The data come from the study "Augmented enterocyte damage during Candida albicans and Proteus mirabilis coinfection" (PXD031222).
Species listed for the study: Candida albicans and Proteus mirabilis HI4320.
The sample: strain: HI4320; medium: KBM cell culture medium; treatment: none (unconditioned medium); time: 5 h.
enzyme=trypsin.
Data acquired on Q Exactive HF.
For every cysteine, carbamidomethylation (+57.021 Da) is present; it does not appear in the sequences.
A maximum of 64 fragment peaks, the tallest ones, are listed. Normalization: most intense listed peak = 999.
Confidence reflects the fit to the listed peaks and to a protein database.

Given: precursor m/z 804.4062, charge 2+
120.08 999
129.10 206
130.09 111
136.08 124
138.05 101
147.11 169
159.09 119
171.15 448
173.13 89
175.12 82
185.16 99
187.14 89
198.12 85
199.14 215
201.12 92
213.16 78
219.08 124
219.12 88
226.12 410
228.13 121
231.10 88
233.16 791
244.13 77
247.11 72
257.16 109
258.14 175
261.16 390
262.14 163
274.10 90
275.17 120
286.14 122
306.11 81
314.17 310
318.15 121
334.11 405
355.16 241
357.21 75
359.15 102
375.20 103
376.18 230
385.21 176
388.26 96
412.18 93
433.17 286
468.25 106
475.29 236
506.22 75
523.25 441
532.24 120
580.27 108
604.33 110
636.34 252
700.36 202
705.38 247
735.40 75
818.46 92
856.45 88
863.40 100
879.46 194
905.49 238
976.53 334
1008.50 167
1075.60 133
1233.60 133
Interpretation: FLNPQEGSVIFNDK
Assignment confidence: 99%
Runners-up: none
Mods: none
Elemental formula: C73H110N18O23
Monoisotopic mass: 1606.7991 Da
Bond coverage: 10 of 13
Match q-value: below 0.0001
Neutral mass: 1606.798 Da
Order taken from the database: F1-L2, P4-Q5, G7-S8
Peak identities: y1+ at 147.11 | y2+ at 262.14 | y3+ at 376.18 | y4+ at 523.25 | y5+ at 636.34 | y6+ at 735.40 | y8+ at 879.46 | y9+ at 1008.50 | y11+ at 1233.60 | b2+ at 261.16 | b3+ at 375.20 | y1-H2O+ at 129.10 | y1-NH3+ at 130.09 | y2-H2O+ at 244.13 | y3-NH3+ at 359.15 | y4-NH3+ at 506.22 | a2+ at 233.16 | int. EGS at 274.10 | int. PQE at 355.16 | int. GSVI at 357.21 | int. PQEG at 412.18 | imm. F at 120.08
Probable second peptide in the scan: VVDAM(+15.99)VASITESLQK/2 at m/z 803.92, with b2+ at 199.14 | y2+ at 275.17 | b3+ at 314.17 | b4+ at 385.21 | y3+ at 388.26 | y4+ at 475.29 | b5+ at 532.24 | y5+ at 604.33 | y6+ at 705.38 | y7+ at 818.46 | y8+ at 905.49 | y9+ at 976.53 | y10+ at 1075.60